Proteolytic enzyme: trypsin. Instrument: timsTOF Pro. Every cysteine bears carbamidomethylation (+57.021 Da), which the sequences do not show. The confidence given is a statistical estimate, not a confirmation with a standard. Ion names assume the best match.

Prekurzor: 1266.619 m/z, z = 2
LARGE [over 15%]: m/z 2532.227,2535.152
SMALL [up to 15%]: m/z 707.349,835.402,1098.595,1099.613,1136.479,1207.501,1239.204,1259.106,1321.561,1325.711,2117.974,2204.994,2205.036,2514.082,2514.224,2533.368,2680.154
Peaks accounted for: {"y6": 707.349, "y10": 1136.479, "y11 +A": 1207.501, "y12 +N": 1321.561, "y20": 2117.974, "y21 +S": 2205.036, "b11": 1098.595, "b13 +LN": 1325.711, "precursor": 2532.227}
Putative peptide: TLLSPEGVTSLLNAPDGCAEQTMK, probability 90%
PTMs: only the fixed ones; Elemental formula: C106H178N28O39S2; Bonds covered: 7 of 23; Stretches of unproven order: T1-L3, P5-L11, P15-C18, A19-K24